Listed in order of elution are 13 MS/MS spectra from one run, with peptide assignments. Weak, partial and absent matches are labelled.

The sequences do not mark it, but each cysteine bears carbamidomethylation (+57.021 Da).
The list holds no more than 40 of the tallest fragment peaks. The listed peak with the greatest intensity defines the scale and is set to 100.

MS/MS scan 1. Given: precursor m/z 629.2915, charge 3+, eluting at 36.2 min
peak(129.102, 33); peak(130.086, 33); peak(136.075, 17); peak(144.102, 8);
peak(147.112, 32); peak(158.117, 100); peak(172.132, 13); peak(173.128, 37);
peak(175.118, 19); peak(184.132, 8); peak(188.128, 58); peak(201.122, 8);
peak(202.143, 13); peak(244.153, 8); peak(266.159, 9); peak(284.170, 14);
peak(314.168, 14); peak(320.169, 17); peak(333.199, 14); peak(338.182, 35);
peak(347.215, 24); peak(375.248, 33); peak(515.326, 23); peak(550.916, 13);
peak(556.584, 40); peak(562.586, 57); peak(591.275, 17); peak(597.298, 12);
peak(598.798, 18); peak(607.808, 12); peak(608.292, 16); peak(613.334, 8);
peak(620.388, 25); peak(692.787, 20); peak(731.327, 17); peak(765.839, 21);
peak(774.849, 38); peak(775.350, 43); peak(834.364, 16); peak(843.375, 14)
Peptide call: SLHSVSEERTDEMTHK, 0.90
Matched peaks: {"129.102": "y1-H2O", "130.086": "y1-NH3", "147.112": "y1", "173.128": "a2", "201.122": "b2", "266.159": "y2-H2O", "284.170": "y2", "320.169": "b3-H2O", "338.182": "b3", "562.586": "y14³⁺", "731.327": "y12²⁺", "765.839": "y13-H2O²⁺", "774.849": "y13²⁺", "775.350": "y13²⁺ isotope", "834.364": "y14-H2O²⁺", "843.375": "y14²⁺"}

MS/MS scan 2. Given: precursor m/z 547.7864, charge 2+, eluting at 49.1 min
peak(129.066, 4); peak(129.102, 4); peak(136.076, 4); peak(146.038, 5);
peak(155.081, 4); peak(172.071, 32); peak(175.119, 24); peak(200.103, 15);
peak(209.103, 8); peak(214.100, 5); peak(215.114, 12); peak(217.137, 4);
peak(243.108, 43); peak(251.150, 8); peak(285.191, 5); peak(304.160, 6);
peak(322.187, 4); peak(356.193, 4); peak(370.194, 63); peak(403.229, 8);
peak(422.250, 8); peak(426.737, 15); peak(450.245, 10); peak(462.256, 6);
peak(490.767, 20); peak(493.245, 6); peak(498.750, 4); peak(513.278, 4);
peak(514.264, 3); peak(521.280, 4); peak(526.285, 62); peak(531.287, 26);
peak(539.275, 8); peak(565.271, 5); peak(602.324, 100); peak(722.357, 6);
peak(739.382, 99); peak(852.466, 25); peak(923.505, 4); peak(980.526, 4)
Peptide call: [+43.0058]-AGALHAQVER, 0.99
Matched peaks: {"129.066": "internal GA", "172.071": "b2", "175.119": "y1", "200.103": "internal AQ", "209.103": "internal HA", "215.114": "a3", "243.108": "b3", "251.150": "internal LH", "304.160": "y2", "322.187": "internal ALH", "356.193": "b4", "370.194": "y6²⁺", "403.229": "y3", "426.737": "y7²⁺", "450.245": "internal LHAQ", "462.256": "y8²⁺", "490.767": "y9²⁺", "493.245": "b5", "513.278": "y4-H2O", "514.264": "y4-NH3", "531.287": "y4", "539.275": "precursor-NH3²⁺", "602.324": "y5", "722.357": "y6-NH3", "739.382": "y6", "852.466": "y7", "923.505": "y8", "980.526": "y9"}

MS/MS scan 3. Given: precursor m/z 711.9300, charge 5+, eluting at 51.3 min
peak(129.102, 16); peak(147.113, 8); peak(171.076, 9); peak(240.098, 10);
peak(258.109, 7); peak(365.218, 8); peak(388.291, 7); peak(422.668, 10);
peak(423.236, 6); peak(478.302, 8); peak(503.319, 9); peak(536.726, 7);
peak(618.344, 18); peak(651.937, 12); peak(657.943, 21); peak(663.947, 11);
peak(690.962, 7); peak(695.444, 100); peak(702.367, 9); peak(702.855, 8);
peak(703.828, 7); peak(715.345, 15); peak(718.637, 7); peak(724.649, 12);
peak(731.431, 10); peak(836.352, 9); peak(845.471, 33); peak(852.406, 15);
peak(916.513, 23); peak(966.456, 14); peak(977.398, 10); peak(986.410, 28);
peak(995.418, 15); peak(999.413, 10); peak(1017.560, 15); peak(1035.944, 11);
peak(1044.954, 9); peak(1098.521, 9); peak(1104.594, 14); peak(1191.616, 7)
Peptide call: EQHQHSDLDSNQTHSSGTVTSSSSTANIDDLKK isolated at M+1, 0.90
Matched peaks: {"129.102": "y1-H2O", "147.113": "y1", "240.098": "b2-H2O", "258.109": "b2", "388.291": "y3", "422.668": "b7-H2O²⁺", "423.236": "y7²⁺", "503.319": "y4", "536.726": "b9-H2O²⁺", "618.344": "y5", "663.947": "b18³⁺", "731.431": "y6", "845.471": "y7", "916.513": "y8", "986.410": "b18-H2O²⁺", "995.418": "b18²⁺", "1017.560": "y9", "1035.944": "b19-H2O²⁺", "1044.954": "b19²⁺", "1104.594": "y10", "1191.616": "y11"}

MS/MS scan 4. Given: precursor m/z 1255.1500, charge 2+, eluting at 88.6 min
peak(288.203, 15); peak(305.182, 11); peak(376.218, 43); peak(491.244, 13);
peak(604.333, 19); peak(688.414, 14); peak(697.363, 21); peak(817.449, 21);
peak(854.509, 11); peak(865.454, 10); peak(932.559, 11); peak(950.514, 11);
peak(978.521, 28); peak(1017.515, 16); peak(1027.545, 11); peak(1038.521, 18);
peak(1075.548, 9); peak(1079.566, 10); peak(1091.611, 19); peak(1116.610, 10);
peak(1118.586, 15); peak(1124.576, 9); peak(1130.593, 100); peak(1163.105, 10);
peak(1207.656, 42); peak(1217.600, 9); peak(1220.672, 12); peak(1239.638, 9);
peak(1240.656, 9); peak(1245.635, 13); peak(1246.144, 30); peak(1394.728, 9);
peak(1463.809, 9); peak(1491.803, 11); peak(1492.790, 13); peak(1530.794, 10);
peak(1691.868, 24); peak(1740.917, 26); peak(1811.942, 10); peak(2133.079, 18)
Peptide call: SPRPTSAPAITQGQVAEGGVLDASAK isolated at M+1, 0.90
Matched peaks: {"305.182": "y3", "376.218": "y4", "491.244": "y5", "604.333": "y6", "697.363": "b7", "817.449": "y9", "865.454": "b9", "978.521": "b10", "1017.515": "y11", "1075.548": "y23-H2O²⁺", "1079.566": "b11", "1116.610": "y12", "1207.656": "b12", "1245.635": "precursor-H2O²⁺", "1246.144": "precursor-NH3²⁺", "1491.803": "b15", "1530.794": "y16", "1691.868": "b17", "1811.942": "y19", "2133.079": "b22"}

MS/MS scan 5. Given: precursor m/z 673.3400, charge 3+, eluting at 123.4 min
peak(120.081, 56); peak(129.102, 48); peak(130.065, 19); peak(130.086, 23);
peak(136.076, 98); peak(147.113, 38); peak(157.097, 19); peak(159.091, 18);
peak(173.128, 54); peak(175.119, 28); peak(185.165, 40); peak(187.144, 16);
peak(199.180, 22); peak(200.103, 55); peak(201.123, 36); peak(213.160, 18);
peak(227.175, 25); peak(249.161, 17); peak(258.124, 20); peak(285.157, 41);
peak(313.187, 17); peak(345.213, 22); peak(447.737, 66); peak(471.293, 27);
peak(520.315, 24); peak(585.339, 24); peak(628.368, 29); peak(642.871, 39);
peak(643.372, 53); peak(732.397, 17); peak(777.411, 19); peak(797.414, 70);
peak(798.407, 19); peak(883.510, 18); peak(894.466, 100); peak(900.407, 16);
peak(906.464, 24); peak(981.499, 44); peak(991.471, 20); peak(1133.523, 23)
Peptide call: AQIAGYLYGVSPPDNPQVK isolated at M+1, 0.90
Matched peaks: {"129.102": "y1-H2O", "130.086": "y1-NH3", "136.076": "immonium Y", "147.113": "y1", "157.097": "internal GV", "200.103": "b2", "313.187": "b3", "447.737": "y8²⁺", "471.293": "y4", "585.339": "y5", "797.414": "y7", "894.466": "y8", "981.499": "y9"}

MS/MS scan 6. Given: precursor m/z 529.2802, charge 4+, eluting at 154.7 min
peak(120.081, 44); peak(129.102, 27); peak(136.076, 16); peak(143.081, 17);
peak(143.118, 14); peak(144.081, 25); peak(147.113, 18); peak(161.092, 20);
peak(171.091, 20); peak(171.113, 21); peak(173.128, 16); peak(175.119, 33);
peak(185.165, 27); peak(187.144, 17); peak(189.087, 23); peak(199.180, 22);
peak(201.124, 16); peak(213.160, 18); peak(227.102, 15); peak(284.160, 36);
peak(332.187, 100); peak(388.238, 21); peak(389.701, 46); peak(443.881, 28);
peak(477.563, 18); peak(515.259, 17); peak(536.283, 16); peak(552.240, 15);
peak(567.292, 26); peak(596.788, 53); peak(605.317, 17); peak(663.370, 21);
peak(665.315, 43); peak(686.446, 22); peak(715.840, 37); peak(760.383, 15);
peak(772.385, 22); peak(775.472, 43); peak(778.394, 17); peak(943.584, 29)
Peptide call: STLLGVLTHGELDN[+0.9840]GRGFAR, 0.90
Matched peaks: {"120.081": "immonium F", "143.118": "internal LG-CO", "161.092": "a2", "171.113": "internal LG", "175.119": "y1", "185.165": "internal VL-CO", "189.087": "b2", "213.160": "internal VL", "284.160": "b3-H2O", "332.187": "y6²⁺", "389.701": "y7²⁺", "443.881": "y12³⁺", "477.563": "y13³⁺", "515.259": "y14³⁺", "567.292": "y16³⁺", "596.788": "y11²⁺", "663.370": "y6", "665.315": "y12²⁺", "715.840": "y13²⁺", "772.385": "y14²⁺", "778.394": "y7"}

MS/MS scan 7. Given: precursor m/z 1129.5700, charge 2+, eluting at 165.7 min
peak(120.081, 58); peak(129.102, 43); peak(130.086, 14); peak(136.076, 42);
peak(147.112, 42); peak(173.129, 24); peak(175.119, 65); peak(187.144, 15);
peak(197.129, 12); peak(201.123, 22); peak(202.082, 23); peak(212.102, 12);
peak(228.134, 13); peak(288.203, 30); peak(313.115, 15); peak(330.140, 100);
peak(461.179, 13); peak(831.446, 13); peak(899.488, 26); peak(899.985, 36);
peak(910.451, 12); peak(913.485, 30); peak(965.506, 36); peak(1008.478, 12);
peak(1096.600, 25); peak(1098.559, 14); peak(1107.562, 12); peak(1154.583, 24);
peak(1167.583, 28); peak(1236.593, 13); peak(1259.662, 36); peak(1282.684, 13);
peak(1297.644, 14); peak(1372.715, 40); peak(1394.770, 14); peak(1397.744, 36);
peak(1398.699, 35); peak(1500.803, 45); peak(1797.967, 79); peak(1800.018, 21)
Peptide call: SNQMPSLGALYSAEHGLLLEK, 0.90
Matched peaks: {"129.102": "y1-H2O", "130.086": "y1-NH3", "136.076": "immonium Y", "147.112": "y1", "202.082": "b2", "313.115": "b3-NH3", "330.140": "b3", "461.179": "b4", "899.488": "y17²⁺", "899.985": "y17²⁺ isotope", "1096.600": "y10", "1259.662": "y11", "1500.803": "y14", "1797.967": "y17"}

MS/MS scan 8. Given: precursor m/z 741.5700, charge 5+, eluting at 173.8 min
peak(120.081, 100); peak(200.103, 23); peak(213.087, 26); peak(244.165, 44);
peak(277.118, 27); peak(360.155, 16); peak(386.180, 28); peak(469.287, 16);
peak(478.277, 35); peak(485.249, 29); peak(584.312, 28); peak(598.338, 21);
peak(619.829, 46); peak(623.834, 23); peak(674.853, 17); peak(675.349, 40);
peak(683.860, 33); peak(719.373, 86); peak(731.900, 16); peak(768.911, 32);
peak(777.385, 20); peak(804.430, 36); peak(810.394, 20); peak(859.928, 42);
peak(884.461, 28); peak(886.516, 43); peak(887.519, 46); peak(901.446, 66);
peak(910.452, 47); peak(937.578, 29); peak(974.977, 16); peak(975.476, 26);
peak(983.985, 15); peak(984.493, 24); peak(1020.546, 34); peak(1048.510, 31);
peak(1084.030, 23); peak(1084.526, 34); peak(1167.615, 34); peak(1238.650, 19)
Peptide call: FTHVLTAGGIGPTHDDVTFEAVAQAFGDELKPHPK isolated at M+1, 0.90
Matched peaks: {"120.081": "immonium F", "200.103": "internal AQ", "244.165": "y2", "277.118": "internal FE", "386.180": "b3", "478.277": "y4", "485.249": "b4", "584.312": "y10²⁺", "598.338": "b5", "619.829": "y11²⁺", "674.853": "y12-H2O²⁺", "675.349": "y12-NH3²⁺", "683.860": "y12²⁺", "719.373": "y13²⁺", "768.911": "y14²⁺", "804.430": "y15²⁺", "810.394": "b16²⁺", "859.928": "b17²⁺", "884.461": "b9", "901.446": "b18-H2O²⁺", "910.452": "b18²⁺", "974.977": "b19-H2O²⁺", "975.476": "b19-H2O²⁺ isotope", "983.985": "b19²⁺", "984.493": "y18-NH3²⁺", "1020.546": "y9", "1048.510": "b20²⁺", "1084.030": "b21²⁺", "1084.526": "b21²⁺ isotope", "1167.615": "y10", "1238.650": "y11"}

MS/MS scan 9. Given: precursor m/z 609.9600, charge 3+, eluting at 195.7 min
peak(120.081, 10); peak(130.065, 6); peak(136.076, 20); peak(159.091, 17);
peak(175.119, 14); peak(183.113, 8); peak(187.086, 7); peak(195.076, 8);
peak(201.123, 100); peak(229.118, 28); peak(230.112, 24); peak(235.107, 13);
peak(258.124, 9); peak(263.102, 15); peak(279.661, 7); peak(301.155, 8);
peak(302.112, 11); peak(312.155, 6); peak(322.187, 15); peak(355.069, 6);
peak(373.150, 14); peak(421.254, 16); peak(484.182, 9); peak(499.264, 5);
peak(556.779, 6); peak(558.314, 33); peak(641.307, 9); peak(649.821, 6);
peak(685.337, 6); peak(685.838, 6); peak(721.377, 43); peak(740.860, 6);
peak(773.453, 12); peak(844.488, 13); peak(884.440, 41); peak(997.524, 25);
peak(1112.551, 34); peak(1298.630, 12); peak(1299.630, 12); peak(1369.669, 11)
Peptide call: DLTQ[+0.9840]AWDLYYHVFR, 0.85; alternatively DLTQAWDLYYHVFR isolated at M+1, 0.10
The extra dalton could be deamidation or an isotope peak.
Matched peaks, assuming the first: {"120.081": "immonium F", "136.076": "immonium Y", "159.091": "immonium W", "175.119": "y1", "201.123": "a2", "229.118": "b2", "258.124": "internal AW", "279.661": "y4²⁺", "302.112": "internal WD", "312.155": "b3-H2O", "322.187": "y2", "373.150": "internal AWD", "421.254": "y3", "499.264": "y7²⁺", "556.779": "y8²⁺", "558.314": "y4", "641.307": "y9-NH3²⁺", "649.821": "y9²⁺", "685.337": "y10²⁺", "685.838": "y10²⁺ isotope", "721.377": "y5", "740.860": "y11-H2O²⁺", "884.440": "y6", "997.524": "y7", "1112.551": "y8", "1298.630": "y9", "1299.630": "y9 isotope", "1369.669": "y10"}

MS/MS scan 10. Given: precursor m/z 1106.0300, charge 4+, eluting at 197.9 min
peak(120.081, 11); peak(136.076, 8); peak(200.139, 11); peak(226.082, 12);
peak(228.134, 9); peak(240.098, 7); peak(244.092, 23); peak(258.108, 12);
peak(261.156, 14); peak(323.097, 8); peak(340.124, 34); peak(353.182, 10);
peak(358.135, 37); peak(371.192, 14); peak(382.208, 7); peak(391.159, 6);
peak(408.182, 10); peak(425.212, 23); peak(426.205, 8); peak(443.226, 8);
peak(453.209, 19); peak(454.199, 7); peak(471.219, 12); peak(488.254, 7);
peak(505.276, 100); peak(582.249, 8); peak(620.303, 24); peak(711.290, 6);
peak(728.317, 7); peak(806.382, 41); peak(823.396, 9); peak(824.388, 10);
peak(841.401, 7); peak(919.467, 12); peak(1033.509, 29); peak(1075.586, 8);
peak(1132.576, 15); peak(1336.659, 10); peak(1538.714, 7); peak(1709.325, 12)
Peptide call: ENNIEQIYPVNAISFHNIHNTFATGGSDGFVNIWDPFNK isolated at M+1, 0.70; alternatively ENNIEQIYPVN[+0.9840]AISFHNIHNTFATGGSDGFVNIWDPFNK, 0.05; alternatively ENNIEQIYPVNAISFHNIHN[+0.9840]TFATGGSDGFVNIWDPFNK, 0.05; alternatively ENNIEQIYPVNAISFHN[+0.9840]IHNTFATGGSDGFVNIWDPFNK, 0.05
Matched peaks, assuming the first: {"120.081": "immonium F", "136.076": "immonium Y", "200.139": "internal NI-CO", "226.082": "b2-H2O", "228.134": "internal NI", "240.098": "internal EQ-H2O", "244.092": "b2", "258.108": "internal EQ", "261.156": "y2", "340.124": "b3-H2O", "353.182": "internal IEQ-H2O", "358.135": "b3", "371.192": "internal IEQ", "382.208": "internal PVNA", "443.226": "a4", "453.209": "b4-H2O", "471.219": "b4", "488.254": "y4-NH3", "505.276": "y4", "582.249": "b5-H2O", "620.303": "y5", "711.290": "b6-NH3", "728.317": "b6", "806.382": "y6", "823.396": "b7-H2O", "841.401": "b7", "919.467": "y7", "1033.509": "y8", "1132.576": "y9", "1336.659": "y11", "1538.714": "y13"}

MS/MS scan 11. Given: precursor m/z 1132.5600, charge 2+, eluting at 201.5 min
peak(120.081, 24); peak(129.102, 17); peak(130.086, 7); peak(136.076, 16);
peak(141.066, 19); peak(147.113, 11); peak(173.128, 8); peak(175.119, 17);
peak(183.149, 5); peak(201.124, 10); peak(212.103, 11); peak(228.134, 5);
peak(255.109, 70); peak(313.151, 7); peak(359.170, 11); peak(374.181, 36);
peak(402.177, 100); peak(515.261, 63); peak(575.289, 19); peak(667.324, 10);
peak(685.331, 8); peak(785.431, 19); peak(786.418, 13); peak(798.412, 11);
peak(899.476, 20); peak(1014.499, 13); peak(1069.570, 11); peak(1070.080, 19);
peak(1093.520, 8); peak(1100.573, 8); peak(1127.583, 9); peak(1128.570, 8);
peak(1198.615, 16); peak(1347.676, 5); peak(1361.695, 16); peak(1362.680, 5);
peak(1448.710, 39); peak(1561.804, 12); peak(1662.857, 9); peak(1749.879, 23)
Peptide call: [+43.0058]-PNFISTLSYAIDNPLHYQK, 0.90
Matched peaks: {"120.081": "immonium F", "129.102": "y1-H2O", "130.086": "y1-NH3", "136.076": "immonium Y", "141.066": "b1", "147.113": "y1", "173.128": "internal IS-CO", "201.124": "internal IS", "212.103": "internal NP", "255.109": "b2", "374.181": "a3", "402.177": "b3", "515.261": "b4", "575.289": "y4", "685.331": "b6-H2O", "785.431": "y6", "798.412": "b7-H2O", "899.476": "y7", "1014.499": "y8", "1127.583": "y9", "1198.615": "y10", "1361.695": "y11", "1448.710": "y12", "1561.804": "y13", "1662.857": "y14", "1749.879": "y15"}

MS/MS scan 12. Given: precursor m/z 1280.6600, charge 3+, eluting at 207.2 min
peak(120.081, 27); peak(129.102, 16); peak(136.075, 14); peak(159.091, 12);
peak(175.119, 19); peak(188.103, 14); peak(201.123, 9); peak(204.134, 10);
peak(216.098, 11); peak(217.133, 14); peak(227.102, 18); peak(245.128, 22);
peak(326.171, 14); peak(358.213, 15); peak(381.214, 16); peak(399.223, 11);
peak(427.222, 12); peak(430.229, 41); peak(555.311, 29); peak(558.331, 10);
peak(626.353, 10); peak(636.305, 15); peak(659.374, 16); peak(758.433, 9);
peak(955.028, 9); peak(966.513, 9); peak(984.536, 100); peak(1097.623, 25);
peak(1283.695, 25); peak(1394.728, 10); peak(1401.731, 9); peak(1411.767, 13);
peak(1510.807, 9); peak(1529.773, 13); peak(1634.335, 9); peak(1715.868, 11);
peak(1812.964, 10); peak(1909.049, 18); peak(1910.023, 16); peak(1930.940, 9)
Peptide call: NTPFLYDLVMTHALQ[+0.9840]WPSLTVQWLPEVTKPEGK, 0.45; alternatively NTPFLYDLVMTHALQWPSLTVQWLPEVTKPEGK isolated at M+1, 0.40
The extra dalton could be deamidation or an isotope peak.
Matched peaks, assuming the first: {"120.081": "immonium F", "129.102": "y1-H2O", "136.075": "immonium Y", "159.091": "immonium W", "188.103": "a2", "201.123": "internal SL", "204.134": "y2", "216.098": "b2", "217.133": "internal PF-CO", "227.102": "internal PE", "245.128": "internal PF", "326.171": "internal PEV", "358.213": "internal PFL", "399.223": "internal PSLT", "427.222": "internal PEVT", "430.229": "y4", "555.311": "internal PEVTK", "558.331": "y5", "626.353": "internal PSLTVQ", "636.305": "internal PFLYD", "659.374": "y6", "758.433": "y7", "955.028": "y17²⁺", "966.513": "y9-H2O", "984.536": "y9", "1097.623": "y10", "1283.695": "y11", "1394.728": "y12-NH3", "1411.767": "y12", "1510.807": "y13", "1634.335": "y28²⁺", "1812.964": "y31²⁺", "1909.049": "y17"}

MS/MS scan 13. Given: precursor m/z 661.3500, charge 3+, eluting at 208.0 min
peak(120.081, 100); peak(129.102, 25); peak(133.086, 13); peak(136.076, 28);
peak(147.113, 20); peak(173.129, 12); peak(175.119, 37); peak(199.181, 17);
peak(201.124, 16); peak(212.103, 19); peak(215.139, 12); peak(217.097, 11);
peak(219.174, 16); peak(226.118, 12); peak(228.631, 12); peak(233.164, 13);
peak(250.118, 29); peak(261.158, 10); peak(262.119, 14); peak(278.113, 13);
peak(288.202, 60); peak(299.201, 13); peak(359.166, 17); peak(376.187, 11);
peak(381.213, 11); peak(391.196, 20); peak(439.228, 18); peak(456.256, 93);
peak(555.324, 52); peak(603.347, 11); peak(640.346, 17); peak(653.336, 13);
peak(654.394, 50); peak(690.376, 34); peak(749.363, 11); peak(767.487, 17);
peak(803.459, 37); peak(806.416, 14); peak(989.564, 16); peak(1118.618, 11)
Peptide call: FN[+0.9840]PSVFFLDFLVVPPSR, 0.70; alternatively FNPSVFFLDFLVVPPSR isolated at M+1, 0.20
The extra dalton could be deamidation or an isotope peak.
Matched peaks, assuming the first: {"120.081": "immonium F", "175.119": "y1", "228.631": "y4²⁺", "376.187": "internal FLD", "381.213": "internal VPPS", "439.228": "y4-NH3", "456.256": "y4", "555.324": "y5", "654.394": "y6"}

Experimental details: The sample was sourced from Homo sapiens. Experimental condition: run type: fraction series; strain: HEK293; material: cells; dose: 250 µg peptide; fraction: 04. Protease used: trypsin. MS2 fragmentation method: HCD.